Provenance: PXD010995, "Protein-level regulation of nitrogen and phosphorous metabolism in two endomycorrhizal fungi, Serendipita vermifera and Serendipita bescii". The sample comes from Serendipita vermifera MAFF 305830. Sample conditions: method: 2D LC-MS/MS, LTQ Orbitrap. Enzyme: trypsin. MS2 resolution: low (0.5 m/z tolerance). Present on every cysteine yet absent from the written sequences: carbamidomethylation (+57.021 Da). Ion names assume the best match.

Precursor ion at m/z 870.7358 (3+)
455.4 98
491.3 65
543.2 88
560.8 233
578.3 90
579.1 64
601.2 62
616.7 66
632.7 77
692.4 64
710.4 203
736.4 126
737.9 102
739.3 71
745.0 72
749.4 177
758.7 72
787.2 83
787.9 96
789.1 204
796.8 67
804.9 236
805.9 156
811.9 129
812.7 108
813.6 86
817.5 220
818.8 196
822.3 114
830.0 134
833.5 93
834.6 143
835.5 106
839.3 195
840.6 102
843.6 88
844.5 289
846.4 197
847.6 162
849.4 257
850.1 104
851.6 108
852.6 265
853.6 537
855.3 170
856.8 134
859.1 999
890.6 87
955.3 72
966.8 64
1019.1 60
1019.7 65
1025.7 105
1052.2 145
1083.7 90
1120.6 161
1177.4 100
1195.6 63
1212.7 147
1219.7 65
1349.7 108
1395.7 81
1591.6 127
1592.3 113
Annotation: 491.3 y4, 578.3 y5 +S, 736.4 y7 +GT, 1120.6 y11, 560.8 y11(2+), 543.2 b5, 859.1 b9, 710.4 b14(2+), 1591.6 b16 +AT, 796.8 b16(2+), 966.8 b20(2+)
Top hit: ISVQDASGTNNANFATPADGTSGQMR - 0.90
Modifications: none; Molecular formula: C105H168N34O42S; Mass error: +3.0 ppm; Share of listed intensity explained: 24%; Bonds covered: 9 of 25; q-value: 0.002; Protein match: Extracellular metalloproteinase (M408DRAFT_93800, A0A0C3BBV4); Residues: 358-383; Taxon: Serendipita vermifera; Observed mass: 2609.186 Da